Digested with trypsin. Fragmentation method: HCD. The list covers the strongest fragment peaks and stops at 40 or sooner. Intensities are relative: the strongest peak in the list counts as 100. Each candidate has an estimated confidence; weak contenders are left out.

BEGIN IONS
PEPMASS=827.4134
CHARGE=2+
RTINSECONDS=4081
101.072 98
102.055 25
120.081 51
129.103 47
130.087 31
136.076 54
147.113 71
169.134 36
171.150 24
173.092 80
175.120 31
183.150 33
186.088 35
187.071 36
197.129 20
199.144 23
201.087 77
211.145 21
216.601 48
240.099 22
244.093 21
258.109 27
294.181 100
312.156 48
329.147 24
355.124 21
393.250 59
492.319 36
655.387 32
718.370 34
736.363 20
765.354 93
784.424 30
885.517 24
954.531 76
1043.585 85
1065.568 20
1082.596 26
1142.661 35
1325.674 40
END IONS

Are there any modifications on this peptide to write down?
None.

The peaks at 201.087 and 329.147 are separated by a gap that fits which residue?
A gap of 128.060 fits glutamine (Q), residue mass 128.059.

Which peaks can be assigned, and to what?
Imm-Q (101.07) | Imm-E (102.06) | Imm-F (120.08) | y1-H2O+ (129.10) | y1-NH3+ (130.09) | Imm-Y (136.08) | y1+ (147.11) | internal VV-CO (171.15) | a2+ (173.09) | internal QG (186.09) | internal GE (187.07) | internal VV (199.14) | b2+ (201.09) | internal EQ-H2O (240.10) | internal GGE (244.09) | internal EQ (258.11) | y2+ (294.18) | b3+ (329.15) | y3+ (393.25) | y4+ (492.32) | y5+ (655.39) | y13-H2O++ (718.37) | y6+ (784.42) | y8+ (954.53) | y9-NH3+ (1065.57) | y9+ (1082.60) | y12+ (1325.67)

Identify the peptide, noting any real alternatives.
AEQGGEQGLEYVVFK
Probability correct: 0.99
Other possibilities: none close

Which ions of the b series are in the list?
b2 and b3.

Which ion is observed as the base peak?
Peak m/z 294.181 -> y2+: the last 2 residues (FK), charge 1+.

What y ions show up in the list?
y1, y2, y3, y4, y5, y6, y8, y9 and y12.

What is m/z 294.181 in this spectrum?
m/z 294.181 represents y2+, namely the last 2 residues (FK), charge 1+.